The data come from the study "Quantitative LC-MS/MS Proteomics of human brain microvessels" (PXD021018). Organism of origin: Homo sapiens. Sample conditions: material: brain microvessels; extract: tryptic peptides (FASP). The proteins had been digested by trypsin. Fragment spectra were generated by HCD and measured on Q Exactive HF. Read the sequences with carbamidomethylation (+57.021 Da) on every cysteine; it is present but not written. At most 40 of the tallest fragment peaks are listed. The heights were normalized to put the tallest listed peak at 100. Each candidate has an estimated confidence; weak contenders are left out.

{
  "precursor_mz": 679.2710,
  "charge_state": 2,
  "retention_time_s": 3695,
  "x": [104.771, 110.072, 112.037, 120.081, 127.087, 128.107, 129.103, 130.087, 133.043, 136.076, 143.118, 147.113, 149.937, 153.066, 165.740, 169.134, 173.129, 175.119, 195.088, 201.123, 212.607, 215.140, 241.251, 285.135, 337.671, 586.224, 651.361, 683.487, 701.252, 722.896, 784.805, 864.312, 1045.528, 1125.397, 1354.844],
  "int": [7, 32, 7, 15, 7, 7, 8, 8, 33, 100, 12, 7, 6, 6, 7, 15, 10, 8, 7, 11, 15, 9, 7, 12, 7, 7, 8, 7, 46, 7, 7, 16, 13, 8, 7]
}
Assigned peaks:
ion	m/z
b2	285.135
b5	586.224
b6	701.252
b7	864.312
b9	1125.397
y2-H2O	215.140
imm H	110.072
imm F	120.081
imm C(cam)	133.043
imm Y	136.076
Candidate: HFDGEDYTCIT
Assignment confidence: secure
PTMs: only the fixed ones; Error: -1.3 ppm; Share of listed intensity explained: 57%; Cleavages seen: 5 of 10; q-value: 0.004; Protein match: DNA topoisomerase 2-beta (TOP2B, Q02880); Residues: 229-239; Protein's organism: Homo sapiens; Precursor neutral mass: 1356.527 Da; Cleavage: one end was not made by the enzyme; Order not fixed by the main ion series: H1-F2, D3-E5, T8-C9, I10-T11